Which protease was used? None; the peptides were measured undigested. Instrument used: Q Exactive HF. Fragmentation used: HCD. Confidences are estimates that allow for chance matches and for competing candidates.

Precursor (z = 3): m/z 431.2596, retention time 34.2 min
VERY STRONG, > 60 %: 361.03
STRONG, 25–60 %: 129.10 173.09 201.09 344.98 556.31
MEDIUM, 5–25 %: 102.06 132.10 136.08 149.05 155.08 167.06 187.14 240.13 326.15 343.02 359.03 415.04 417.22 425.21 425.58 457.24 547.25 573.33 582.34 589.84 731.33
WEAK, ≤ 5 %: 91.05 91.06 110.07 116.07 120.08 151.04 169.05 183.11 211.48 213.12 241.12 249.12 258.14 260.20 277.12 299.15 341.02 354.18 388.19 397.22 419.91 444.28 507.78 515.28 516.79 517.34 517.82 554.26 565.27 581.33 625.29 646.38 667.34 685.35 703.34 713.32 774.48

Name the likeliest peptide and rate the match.
KEFLKEKEKL
Confidence: high

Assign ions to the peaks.
Imm-E = 102.06 | Imm-F = 120.08 | y1 = 132.10 | b2-H2O = 240.13 | b2-NH3 = 241.12 | b2 = 258.14 | y2 = 260.20 | b3-NH3 = 388.19 | precursor-NH3+++ = 425.58 | y7++ = 444.28 | b8-H2O++ = 507.78 | b8++ = 516.79 | y4 = 517.34 | y8++ = 517.82 | y9-H2O++ = 573.33 | y9++ = 582.34 | y5 = 646.38 | y6 = 774.48